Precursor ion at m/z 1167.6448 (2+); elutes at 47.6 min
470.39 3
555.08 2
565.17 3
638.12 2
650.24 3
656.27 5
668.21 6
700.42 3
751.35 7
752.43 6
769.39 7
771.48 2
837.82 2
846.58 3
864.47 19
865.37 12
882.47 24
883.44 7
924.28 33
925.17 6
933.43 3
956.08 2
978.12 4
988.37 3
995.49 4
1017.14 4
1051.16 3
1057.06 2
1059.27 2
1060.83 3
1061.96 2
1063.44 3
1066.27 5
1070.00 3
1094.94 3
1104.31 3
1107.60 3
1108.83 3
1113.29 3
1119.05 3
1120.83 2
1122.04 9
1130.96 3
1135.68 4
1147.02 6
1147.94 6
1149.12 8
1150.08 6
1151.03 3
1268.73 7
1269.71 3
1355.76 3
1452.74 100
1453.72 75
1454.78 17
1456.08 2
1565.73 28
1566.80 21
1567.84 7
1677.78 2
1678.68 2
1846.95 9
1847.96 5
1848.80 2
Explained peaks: 771.48 y7+, 1268.73 y12+, 1355.76 y13+ +S, 1452.74 y14+ +P, 1565.73 y15+ +L, 1846.95 y18+ +PAL, 924.28 y18++, 1017.14 y20++ +GE, 656.27 b7+, 769.39 b8+ +L, 882.47 b9+ +L, 751.35 b8-H2O+, 864.47 b9-H2O+, 1135.68 a12+, 865.37 b9-H2O+ iso1, 883.44 b9+ iso1, 1269.71 y12+ iso1, 1453.72 y14+ iso1, 1566.80 y15+ iso1, 1847.96 y18+ iso1
ID: TISGEPALLPSPEAEAIELAVVK
Probability correct: 90%
Modified residues: none
Monoisotopic mass: 2333.2730 Da
Precursor mass error: +0.9 ppm
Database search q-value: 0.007
Protein: NMDA receptor synaptonuclear signaling and neuronal migration factor (NSMF, Q6X4W1)
Position in protein: 103-125
Neutral mass: 2333.275 Da

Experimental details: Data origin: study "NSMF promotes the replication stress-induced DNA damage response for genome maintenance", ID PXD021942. The biological source of the sample is Homo sapiens. Recorded for this sample: strain: HEK293T; material: cell lysate; extract: FLAG-M2 immunoprecipitation, in-gel digest. Digestion enzyme: trypsin. Acquisition details: instrument Orbitrap Fusion Lumos, fragmentation CID. Expect fragment mass errors of up to 0.5 m/z.